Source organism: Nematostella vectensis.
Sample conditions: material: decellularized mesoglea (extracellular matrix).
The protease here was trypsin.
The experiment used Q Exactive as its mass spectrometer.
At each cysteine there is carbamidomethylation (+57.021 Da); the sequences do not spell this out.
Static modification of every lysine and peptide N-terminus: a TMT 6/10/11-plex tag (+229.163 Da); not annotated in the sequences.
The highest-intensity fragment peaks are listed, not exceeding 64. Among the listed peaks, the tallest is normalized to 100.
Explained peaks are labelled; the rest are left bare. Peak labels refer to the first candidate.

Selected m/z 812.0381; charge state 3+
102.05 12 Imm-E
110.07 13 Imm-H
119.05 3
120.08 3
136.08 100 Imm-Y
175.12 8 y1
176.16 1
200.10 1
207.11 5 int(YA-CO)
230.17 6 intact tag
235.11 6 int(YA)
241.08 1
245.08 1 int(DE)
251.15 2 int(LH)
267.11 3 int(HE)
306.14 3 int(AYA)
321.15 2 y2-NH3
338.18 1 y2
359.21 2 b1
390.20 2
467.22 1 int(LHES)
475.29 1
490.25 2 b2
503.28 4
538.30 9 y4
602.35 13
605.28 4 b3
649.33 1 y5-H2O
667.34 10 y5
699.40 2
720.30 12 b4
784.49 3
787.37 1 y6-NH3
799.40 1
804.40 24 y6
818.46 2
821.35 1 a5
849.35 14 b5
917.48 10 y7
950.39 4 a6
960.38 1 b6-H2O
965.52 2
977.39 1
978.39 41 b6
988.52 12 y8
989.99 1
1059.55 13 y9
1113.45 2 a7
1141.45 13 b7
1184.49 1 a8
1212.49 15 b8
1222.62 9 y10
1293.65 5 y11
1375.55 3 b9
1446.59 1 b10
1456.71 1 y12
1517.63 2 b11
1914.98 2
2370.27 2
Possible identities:
* EMDDEEYAYAALHESLYR (prob. 99%)
Monoisotopic mass: 2433.0997 Da | Precursor error: -3.0 ppm | Explained intensity: 89% | Backbone bonds with an ion: 16 of 17 | Organism: Nematostella vectensis | Neutral mass: 2433.092 Da